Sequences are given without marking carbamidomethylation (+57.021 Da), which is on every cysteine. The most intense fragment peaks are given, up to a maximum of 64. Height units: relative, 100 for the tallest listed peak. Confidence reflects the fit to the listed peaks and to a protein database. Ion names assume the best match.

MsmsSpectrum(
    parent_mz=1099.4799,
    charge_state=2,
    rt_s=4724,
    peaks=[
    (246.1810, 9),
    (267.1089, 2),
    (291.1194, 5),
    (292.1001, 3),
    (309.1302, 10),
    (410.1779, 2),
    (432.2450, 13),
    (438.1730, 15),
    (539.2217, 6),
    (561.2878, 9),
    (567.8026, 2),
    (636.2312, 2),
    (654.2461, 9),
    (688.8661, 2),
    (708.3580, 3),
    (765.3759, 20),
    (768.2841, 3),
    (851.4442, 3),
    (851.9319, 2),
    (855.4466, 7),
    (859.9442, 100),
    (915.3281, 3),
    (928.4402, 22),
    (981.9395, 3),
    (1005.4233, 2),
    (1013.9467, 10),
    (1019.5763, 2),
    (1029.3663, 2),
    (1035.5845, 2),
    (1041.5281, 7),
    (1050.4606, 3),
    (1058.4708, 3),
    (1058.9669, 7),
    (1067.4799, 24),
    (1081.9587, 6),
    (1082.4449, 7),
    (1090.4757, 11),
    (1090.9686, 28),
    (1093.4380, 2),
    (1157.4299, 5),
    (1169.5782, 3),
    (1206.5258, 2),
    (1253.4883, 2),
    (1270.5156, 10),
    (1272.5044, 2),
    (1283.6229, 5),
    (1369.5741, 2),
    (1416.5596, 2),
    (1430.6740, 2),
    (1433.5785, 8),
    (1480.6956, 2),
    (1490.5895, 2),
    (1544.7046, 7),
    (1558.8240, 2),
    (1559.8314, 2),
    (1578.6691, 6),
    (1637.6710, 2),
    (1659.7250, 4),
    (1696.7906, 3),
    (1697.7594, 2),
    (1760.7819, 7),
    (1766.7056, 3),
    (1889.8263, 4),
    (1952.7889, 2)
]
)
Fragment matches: y2 at 246.1810, internal HE at 267.1089, b3-H2O at 291.1194, b3-NH3 at 292.1001, b3 at 309.1302, a4 at 410.1779, y4 at 432.2450, b4 at 438.1730, b5 at 539.2217, y5 at 561.2878, b6-H2O at 636.2312, b6 at 654.2461, y6 at 708.3580, y7 at 765.3759, b7 at 768.2841, b8 at 915.3281, y8 at 928.4402, y17-CH4SO(2+) at 981.9395, y17-NH3(2+) at 1005.4233, y17(2+) at 1013.9467, b9 at 1029.3663, y9 at 1041.5281, prec-CH4SO(2+) at 1067.4799, prec-H2O(2+) at 1090.4757, prec-NH3(2+) at 1090.9686, b10 at 1157.4299, y10 at 1169.5782, b11-NH3 at 1253.4883, b11 at 1270.5156, y11 at 1283.6229, b12-CH4SO at 1369.5741, b12-NH3 at 1416.5596, y12 at 1430.6740, b12 at 1433.5785, b13 at 1490.5895, y13 at 1544.7046, b14 at 1637.6710, y14 at 1659.7250, y15-CH4SO at 1696.7906, y15 at 1760.7819, b15 at 1766.7056, y16 at 1889.8263, b17 at 1952.7889
Interpretation: GNHETDNM(ox)NQIYGFEGEVK [confident]
PTMs: oxidation on M8 | Calculated mass: 2196.9382 Da | Matched intensity: 64% | Bond coverage: 15 of 18 | Protein match: Serine/threonine-protein phosphatase 5 (PPP5C, P53041) | Taxon: Homo sapiens | Order not fixed by the main ion series: G1-N2, G16-E17, V18-K19

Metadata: Source species: Homo sapiens. Sample conditions: material: glioblastoma cell line cells. These are HCD spectra.